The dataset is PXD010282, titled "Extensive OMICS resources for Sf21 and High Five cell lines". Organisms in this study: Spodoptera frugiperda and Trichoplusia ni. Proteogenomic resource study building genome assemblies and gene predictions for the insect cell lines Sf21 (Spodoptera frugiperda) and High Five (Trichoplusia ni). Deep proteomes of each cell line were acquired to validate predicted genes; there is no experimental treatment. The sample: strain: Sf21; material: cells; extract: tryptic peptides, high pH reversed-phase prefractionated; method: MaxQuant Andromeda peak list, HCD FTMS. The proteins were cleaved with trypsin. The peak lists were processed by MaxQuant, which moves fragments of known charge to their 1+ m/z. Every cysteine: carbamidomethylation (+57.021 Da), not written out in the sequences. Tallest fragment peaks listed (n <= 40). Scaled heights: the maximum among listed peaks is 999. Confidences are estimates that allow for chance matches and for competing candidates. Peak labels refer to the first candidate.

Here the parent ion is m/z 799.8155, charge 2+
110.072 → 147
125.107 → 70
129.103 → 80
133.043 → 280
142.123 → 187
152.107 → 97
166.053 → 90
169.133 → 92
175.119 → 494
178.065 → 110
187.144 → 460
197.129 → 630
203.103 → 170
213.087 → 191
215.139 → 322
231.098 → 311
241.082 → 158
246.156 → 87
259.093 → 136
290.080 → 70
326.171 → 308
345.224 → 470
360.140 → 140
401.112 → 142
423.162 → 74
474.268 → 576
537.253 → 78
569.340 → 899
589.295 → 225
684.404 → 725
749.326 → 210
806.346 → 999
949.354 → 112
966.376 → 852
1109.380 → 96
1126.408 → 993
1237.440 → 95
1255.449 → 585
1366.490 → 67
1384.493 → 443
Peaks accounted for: imm C(cam) at 133.043, y1 at 175.119, a2 at 187.144, b2-H2O at 197.129, TE-CO internal at 203.103, TE-H2O internal at 213.087, b2 at 215.139, TE internal at 231.098, EE-H2O internal at 241.082, EE internal at 259.093, EC internal at 290.080, b3-H2O at 326.171, y3 at 345.224, TEE internal at 360.140, y4 at 474.268, y5 at 589.295, y6 at 749.326, y7 at 806.346, y8-NH3 at 949.354, y8 at 966.376, y9-NH3 at 1109.380, y9 at 1126.408, y10-H2O at 1237.440, y10 at 1255.449, y11-H2O at 1366.490, y11 at 1384.493
Top hit: LTEECCGCDEGIR (firm)
Theoretical neutral mass: 1597.6171 Da
Mass error: -0.4 ppm
Intensity explained: 77%
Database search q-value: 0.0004
Order not shown by the fragments: L1-T2, G11-I12